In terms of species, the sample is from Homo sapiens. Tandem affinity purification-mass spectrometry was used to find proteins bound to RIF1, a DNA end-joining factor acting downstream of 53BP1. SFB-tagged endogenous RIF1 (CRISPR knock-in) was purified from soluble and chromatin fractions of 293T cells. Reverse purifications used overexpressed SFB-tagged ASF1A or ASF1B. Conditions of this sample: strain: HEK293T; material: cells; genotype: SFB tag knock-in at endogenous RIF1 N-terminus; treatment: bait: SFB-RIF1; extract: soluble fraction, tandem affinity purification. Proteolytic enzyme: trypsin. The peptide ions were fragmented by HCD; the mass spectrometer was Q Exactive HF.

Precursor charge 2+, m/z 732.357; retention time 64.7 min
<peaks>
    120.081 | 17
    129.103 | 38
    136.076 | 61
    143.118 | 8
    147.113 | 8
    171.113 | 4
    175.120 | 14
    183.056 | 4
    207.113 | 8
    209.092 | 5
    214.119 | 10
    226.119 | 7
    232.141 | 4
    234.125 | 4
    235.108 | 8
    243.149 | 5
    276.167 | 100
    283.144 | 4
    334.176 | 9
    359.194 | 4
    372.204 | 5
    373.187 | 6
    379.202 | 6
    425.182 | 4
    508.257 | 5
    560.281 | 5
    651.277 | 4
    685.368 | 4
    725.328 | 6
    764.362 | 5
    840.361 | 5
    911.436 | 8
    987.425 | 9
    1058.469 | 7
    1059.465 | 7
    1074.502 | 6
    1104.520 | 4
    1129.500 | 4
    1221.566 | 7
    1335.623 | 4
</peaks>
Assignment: KNFYFLEMN(deam)TR [confident]
Mods: deamidation on N9; Formula: C67H98N16O19S; Monoisotopic mass: 1462.6915 Da; Explained intensity: 58%; Protein: Propionyl-CoA carboxylase alpha chain, mitochondrial (PCCA, P05165); Organism: Homo sapiens
Fragment matches:
<peaks>
    120.081 | 17 (immonium F)
    129.103 | 38 (unassigned)
    136.076 | 61 (immonium Y)
    143.118 | 8 (unassigned)
    147.113 | 8 (unassigned)
    171.113 | 4 (unassigned)
    175.120 | 14 (y1)
    183.056 | 4 (unassigned)
    207.113 | 8 (unassigned)
    209.092 | 5 (unassigned)
    214.119 | 10 (unassigned)
    226.119 | 7 (b2-NH3)
    232.141 | 4 (unassigned)
    234.125 | 4 (unassigned)
    235.108 | 8 (unassigned)
    243.149 | 5 (b2)
    276.167 | 100 (y2)
    283.144 | 4 (unassigned)
    334.176 | 9 (unassigned)
    359.194 | 4 (unassigned)
    372.204 | 5 (b3-H2O)
    373.187 | 6 (b3-NH3)
    379.202 | 6 (unassigned)
    425.182 | 4 (int(NFY))
    508.257 | 5 (unassigned)
    560.281 | 5 (unassigned)
    651.277 | 4 (y5)
    685.368 | 4 (unassigned)
    725.328 | 6 (unassigned)
    764.362 | 5 (y6)
    840.361 | 5 (unassigned)
    911.436 | 8 (y7)
    987.425 | 9 (unassigned)
    1058.469 | 7 (unassigned)
    1059.465 | 7 (unassigned)
    1074.502 | 6 (y8)
    1104.520 | 4 (unassigned)
    1129.500 | 4 (unassigned)
    1221.566 | 7 (y9)
    1335.623 | 4 (y10)
</peaks>